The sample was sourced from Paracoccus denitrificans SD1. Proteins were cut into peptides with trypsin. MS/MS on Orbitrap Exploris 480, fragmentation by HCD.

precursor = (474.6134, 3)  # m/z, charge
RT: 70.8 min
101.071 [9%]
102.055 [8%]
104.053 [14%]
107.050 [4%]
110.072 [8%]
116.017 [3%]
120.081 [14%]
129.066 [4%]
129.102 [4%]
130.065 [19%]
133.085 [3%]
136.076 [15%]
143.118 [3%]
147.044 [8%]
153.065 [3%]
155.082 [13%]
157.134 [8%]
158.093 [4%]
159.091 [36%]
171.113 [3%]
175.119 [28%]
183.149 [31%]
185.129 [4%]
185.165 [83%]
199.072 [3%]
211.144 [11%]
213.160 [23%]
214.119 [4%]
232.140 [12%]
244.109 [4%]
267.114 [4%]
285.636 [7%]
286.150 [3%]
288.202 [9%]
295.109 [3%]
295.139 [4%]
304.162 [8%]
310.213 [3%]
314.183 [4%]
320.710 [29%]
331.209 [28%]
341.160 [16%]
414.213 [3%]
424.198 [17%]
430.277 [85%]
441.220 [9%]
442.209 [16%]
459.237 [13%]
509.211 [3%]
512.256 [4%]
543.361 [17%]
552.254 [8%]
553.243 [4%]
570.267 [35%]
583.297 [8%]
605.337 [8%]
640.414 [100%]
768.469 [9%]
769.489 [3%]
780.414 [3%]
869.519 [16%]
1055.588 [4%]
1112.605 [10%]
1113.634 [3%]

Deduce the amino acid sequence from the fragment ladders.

In neutral form, the 3+ precursor at m/z 474.6134 has a mass of 1420.818 Da.

y ions, from the C-terminus, starting at water plus a proton (19.018):
y1 175.119: +156.101 = R
y2 232.140: +57.021 = G
y3 331.209: +99.069 = V
y4 430.277: +99.068 = V
y5 543.361: +113.084 = L/I
y6 640.414: +97.053 = P
y7 768.469: +128.055 = Q
y8 869.519: +101.050 = T
Delta mass, final y ion to intact peptide (MH+): 552.31 = an open gap

Reading from the N-terminal end, the b series starts at a proton (1.007):
b2 213.160: +212.153 = a gap that fits L/I + V (order open)
b3 310.213: +97.053 = P

Joining the ladders at b 310.213 and y 869.519: 243.10 = a gap that fits D + Q, or E + N, or G + W (order open)

From these steps alone: <212.153>P<243.10>TQPLVVGR. Read L as L or I.

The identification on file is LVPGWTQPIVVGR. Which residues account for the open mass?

LV weighs 212.152, for the gap of 212.153.
GW weighs 243.101, for the gap of 243.10.
Peptide mass: 1420.819 Da (calculated).

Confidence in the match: very high
Ions assigned:
- 175.119: y1
- 232.140: y2
- 331.209: y3
- 430.277: y4
- 543.361: y5
- 640.414: y6
- 320.710: y6 2+
- 768.469: y7
- 869.519: y8
- 605.337: y11 2+
- 213.160: b2
- 310.213: b3
- 158.093: y1-NH3
- 314.183: y3-NH3
- 185.165: a2
- 155.082: int(PG)
- 183.149: int(PI-CO)
- 211.144: int(PI)
- 244.109: int(GW)
- 341.160: int(PGW)
- 442.209: int(PGWT)
- 570.267: int(PGWTQ)
- 101.071: Imm-Q
- 159.091: Imm-W